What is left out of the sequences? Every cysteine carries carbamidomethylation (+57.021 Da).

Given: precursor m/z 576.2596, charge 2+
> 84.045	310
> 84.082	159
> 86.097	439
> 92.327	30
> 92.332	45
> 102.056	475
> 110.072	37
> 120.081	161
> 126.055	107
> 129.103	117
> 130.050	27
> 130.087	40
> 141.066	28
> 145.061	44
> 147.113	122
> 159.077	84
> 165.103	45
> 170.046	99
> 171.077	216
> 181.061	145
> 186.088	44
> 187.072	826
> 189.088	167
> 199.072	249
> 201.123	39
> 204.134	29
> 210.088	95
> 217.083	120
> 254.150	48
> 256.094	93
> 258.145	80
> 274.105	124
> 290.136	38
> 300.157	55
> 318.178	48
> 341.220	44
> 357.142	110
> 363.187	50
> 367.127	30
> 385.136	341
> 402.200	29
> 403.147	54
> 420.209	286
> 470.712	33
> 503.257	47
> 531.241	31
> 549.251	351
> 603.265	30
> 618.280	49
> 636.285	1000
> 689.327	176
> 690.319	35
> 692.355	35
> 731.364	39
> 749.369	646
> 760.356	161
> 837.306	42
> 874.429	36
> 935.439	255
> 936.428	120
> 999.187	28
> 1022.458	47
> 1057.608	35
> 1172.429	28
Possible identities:
  ESGELSEGSEK - 99%
Mods: none; Elemental formula: C45H74N12O23; Theoretical neutral mass: 1150.4990 Da; Precursor error: +4.9 ppm; Bond coverage: 9 of 10; Neutral mass: 1150.505 Da
Peak annotations:
147.113	y1 +K
363.187	y3 +SE
420.209	y4 +G
549.251	y5 +E
636.285	y6 +S
749.369	y7 +L
935.439	y9 +GE
1022.458	y10 +S
217.083	b2 +ES
274.105	b3 +G
403.147	b4 +E
603.265	b6 +LS
129.103	y1-H2O
130.087	y1-NH3
258.145	y2-H2O
402.200	y4-H2O
531.241	y5-H2O
618.280	y6-H2O
731.364	y7-H2O
199.072	b2-H2O
256.094	b3-H2O
385.136	b4-H2O
102.056	a1
189.088	a2
145.061	int(SG)
159.077	int(GE-CO)
187.072	int(GE)
201.123	int(LS)
300.157	int(GEL)
84.045	imm(E-H2O)
84.082	imm(K-NH3)
86.097	imm(L/I)

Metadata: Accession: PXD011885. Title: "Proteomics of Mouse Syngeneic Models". Sample from Mus musculus. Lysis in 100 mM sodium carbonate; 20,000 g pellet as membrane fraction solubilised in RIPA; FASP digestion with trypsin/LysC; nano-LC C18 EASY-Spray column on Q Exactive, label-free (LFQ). The sample: strain: EL4; tumor type: T cell lymphoma; extract: membrane-enriched fraction. Proteins were digested with trypsin. Mass spectrometer Q Exactive, fragmentation HCD.